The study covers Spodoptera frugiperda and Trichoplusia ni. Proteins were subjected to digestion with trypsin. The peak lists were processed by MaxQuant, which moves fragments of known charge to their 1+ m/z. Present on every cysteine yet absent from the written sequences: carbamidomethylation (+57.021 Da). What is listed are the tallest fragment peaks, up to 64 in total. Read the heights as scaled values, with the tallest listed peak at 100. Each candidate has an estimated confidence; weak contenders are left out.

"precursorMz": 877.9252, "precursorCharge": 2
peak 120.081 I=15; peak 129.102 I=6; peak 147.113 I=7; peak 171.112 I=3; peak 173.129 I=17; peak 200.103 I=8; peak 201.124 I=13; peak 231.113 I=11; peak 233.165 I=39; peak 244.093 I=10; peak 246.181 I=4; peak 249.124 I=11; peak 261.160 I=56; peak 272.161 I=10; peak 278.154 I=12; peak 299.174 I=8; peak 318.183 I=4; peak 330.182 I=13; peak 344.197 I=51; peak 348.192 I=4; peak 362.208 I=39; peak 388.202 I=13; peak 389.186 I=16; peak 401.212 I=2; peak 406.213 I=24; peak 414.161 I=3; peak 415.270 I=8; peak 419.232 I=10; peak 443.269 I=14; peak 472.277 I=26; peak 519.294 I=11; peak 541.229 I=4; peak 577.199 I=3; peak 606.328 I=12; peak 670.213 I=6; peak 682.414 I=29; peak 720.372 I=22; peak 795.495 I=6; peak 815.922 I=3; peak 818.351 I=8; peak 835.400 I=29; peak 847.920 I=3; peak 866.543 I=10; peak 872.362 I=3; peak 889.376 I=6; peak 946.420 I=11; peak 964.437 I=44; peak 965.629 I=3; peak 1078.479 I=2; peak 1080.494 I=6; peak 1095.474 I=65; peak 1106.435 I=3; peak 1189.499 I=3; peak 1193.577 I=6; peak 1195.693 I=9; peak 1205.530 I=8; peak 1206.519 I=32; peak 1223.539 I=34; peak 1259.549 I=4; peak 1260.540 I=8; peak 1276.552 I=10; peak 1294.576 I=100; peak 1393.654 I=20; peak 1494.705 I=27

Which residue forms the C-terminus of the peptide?
Lysine [K].

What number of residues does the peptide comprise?
Its length is 15 residues.

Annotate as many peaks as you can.
1294.576 [y11] | 1095.474 [y9] | 261.160 [b2] | 344.197 [b3-H2O] | 964.437 [y8] | 233.165 [a2] | 362.208 [b3] | 1223.539 [y10] | 1206.519 [y10-NH3] | 835.400 [y7] | 1494.705 [y13] | 406.213 [y3] | 720.372 [y6] | 1393.654 [y12] | 173.129 [int TV-CO] | 389.186 [y3-NH3] | 120.081 [imm. F] | 443.269 [b4-H2O] | 201.124 [int TV] | 330.182 [int FTV-H2O] | 388.202 [y3-H2O] | 278.154 [y2] | 606.328 [y5] | 249.124 [int FT] | 519.294 [y4] | 231.113 [int FT-H2O] | 419.232 [int FTVA] | 272.161 [int TVA] | 200.103 [int AQ] | 299.174 [int VAQ] | 1205.530 [y10-H2O] | 147.113 [y1] | 129.102 [y1-H2O] | 348.192 [int FTV] | 171.112 [int VA]

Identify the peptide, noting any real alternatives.
* IFTVAQMEDNSIQMK (prob. 99%)